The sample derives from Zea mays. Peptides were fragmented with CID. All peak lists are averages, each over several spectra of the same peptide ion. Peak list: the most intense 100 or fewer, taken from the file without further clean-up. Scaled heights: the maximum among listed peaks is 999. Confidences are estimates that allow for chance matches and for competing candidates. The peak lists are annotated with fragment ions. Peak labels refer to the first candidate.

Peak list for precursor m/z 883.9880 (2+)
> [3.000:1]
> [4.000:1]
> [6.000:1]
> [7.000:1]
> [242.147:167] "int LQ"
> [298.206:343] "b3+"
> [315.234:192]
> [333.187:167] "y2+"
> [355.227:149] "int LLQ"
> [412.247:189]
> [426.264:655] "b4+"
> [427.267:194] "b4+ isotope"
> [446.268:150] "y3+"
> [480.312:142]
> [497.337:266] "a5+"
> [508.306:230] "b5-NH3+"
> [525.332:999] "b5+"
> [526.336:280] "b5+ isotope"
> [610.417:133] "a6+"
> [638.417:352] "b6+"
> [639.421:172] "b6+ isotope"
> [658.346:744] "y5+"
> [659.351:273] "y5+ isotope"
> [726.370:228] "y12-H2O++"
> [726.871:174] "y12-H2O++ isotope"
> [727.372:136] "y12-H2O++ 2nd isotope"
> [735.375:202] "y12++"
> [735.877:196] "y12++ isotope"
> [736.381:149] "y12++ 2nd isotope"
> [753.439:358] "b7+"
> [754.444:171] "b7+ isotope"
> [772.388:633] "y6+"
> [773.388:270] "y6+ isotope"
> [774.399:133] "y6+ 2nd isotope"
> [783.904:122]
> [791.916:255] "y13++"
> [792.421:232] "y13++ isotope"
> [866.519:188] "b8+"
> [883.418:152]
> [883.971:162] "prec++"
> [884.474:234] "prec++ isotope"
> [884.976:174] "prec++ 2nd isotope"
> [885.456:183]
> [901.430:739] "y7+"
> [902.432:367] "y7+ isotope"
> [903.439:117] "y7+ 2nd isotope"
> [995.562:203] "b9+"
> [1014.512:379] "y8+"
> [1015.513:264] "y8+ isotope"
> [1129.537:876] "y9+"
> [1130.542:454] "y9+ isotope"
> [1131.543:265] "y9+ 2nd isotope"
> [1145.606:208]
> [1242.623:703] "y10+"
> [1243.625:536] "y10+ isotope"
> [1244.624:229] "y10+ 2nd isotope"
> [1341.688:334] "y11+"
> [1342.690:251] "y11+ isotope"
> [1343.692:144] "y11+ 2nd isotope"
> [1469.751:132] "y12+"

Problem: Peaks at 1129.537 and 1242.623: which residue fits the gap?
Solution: The spacing comes out at 113.086. That corresponds to leucine or isoleucine (L/I), residue mass 113.084.

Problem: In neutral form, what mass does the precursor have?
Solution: Multiplying (m/z − 1.00728) by 2 gives a neutral mass of 1765.961 Da.

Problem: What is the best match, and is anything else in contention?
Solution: ALLQVLDLENPDLWK, confident, 99%

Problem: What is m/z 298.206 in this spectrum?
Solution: It is b3+ at m/z 298.206: the first 3 residues (ALL), charge 1+.